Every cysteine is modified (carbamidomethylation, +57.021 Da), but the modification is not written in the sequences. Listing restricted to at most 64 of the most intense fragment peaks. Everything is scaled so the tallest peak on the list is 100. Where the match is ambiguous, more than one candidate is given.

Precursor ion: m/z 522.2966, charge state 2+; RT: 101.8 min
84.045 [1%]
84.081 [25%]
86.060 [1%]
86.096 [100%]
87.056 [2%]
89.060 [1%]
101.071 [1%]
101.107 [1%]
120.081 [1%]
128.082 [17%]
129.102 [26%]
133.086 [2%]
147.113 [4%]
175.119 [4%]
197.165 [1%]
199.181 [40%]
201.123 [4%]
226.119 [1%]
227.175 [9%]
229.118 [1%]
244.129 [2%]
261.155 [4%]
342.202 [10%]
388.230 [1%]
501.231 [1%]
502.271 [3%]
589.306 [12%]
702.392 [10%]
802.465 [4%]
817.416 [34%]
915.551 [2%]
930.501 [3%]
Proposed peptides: {"IIDLSNAAAR": 0.99}
Modifications: none; Elemental formula: C44H78N14O15; Precursor mass error: +1.5 ppm; Share of listed intensity explained: 71%; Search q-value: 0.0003; Observed mass: 1042.579 Da
Fragment matches: 86.096 -> immonium L/I, 199.181 -> a(2), 817.416 -> y(8), 589.306 -> y(6), 702.392 -> y(7), 342.202 -> b(3), 227.175 -> b(2), 201.123 -> int LS, 175.119 -> y(1), 930.501 -> y(9), 502.271 -> y(5), 87.056 -> immonium N, 229.118 -> int ID, 388.230 -> y(4)

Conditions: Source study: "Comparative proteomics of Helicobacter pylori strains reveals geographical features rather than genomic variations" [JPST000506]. Recorded for this sample: organism: Helicobacter pylori. Protease: trypsin.